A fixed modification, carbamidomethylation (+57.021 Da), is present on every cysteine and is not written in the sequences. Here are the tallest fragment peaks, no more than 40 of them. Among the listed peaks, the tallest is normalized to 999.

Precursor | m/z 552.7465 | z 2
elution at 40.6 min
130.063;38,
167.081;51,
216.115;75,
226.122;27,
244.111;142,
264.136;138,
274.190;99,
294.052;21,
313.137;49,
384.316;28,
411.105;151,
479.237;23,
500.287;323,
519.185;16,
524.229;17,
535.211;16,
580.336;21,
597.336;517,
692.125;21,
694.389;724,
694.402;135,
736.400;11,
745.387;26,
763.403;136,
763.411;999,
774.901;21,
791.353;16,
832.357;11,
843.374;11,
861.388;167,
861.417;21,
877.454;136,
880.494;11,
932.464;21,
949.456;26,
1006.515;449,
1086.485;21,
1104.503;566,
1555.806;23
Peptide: GWS[+79.9663]PPPEVR
Estimated confidence: firm
Mass error: -1.5 ppm
From protein: Propionate--CoA ligase (Acss2, A0A8I6GJ11)
Protein positions: 42-50
Order taken from the database: P6-E7, V8-R9
Ions assigned:
130.063;38 n/a,
167.081;51 n/a,
216.115;75 a2,
226.122;27 n/a,
244.111;142 b2,
264.136;138 n/a,
274.190;99 y2,
294.052;21 n/a,
313.137;49 n/a,
384.316;28 n/a,
411.105;151 b3,
479.237;23 n/a,
500.287;323 y4,
519.185;16 n/a,
524.229;17 y8^2,
535.211;16 n/a,
580.336;21 n/a,
597.336;517 y5,
692.125;21 n/a,
694.389;724 y6,
694.402;135 n/a,
736.400;11 n/a,
745.387;26 n/a,
763.403;136 n/a,
763.411;999 y7-H3PO4,
774.901;21 n/a,
791.353;16 n/a,
832.357;11 n/a,
843.374;11 y7-H2O,
861.388;167 y7,
861.417;21 n/a,
877.454;136 n/a,
880.494;11 n/a,
932.464;21 n/a,
949.456;26 n/a,
1006.515;449 n/a,
1086.485;21 n/a,
1104.503;566 n/a,
1555.806;23 n/a

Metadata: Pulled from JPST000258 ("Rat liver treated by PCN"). The biological material was derived from Rattus rattus. Liver subcellular fractionation (homogenate supernatant, membrane, cytosol); phosphopeptide enrichment; SWATH and data-dependent acquisition on a TripleTOF 5600. Sample details: material: liver. The enzyme used for digestion was trypsin. Spectra were acquired on TripleTOF 5600.